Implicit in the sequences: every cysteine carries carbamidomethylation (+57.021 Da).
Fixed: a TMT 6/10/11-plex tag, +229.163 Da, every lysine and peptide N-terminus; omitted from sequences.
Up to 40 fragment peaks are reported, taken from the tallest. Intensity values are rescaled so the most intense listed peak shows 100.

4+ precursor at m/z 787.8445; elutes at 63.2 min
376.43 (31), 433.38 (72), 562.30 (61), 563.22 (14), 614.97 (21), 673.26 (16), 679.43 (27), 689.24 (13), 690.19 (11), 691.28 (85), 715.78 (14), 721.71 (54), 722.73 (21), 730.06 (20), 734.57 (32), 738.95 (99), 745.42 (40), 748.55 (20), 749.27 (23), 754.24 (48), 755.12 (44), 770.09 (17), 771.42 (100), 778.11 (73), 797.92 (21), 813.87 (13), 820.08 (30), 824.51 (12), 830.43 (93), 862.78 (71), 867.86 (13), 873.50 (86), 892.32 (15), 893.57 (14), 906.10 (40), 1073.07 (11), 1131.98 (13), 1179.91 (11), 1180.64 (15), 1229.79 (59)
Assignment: GPGAPGLAHLQES[Phospho]QAGS[Phospho]DT[Phospho]DVEEGK (75%) or something unlisted (25%)
Observed mass: 3147.349 Da
Annotation: 376.43 [y1]; 433.38 [y2]; 562.30 [y3]; 563.22 [y3 M+1]; 614.97 [b11^2]; 673.26 [y4-H2O]; 679.43 [b12^2]; 691.28 [y4]; 778.11 [b14-H3PO4^2]; 813.87 [b15-H3PO4^2]; 862.78 [b15^2]; 1179.91 [b20^2]; 1229.79 [b21^2]

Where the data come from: The sample comes from Homo sapiens. Nuclear/cytosolic fractionation; LysC/trypsin digestion, TMT labelling and pooling, Fe-NTA phosphopeptide enrichment, high-pH reversed-phase fractionation (6 fractions); nanoLC on Accucore150 C18, Orbitrap Fusion Lumos, SPS-MS3 TMT. Recorded for this sample: strain: HEK293T; material: cells; extract: phosphopeptide enrichment (Fe-NTA); fraction: 2. The proteins were cleaved with trypsin. The peptide ions were fragmented by CID; the mass spectrometer was Orbitrap Fusion Lumos. Expect fragment mass errors of up to 0.5 m/z.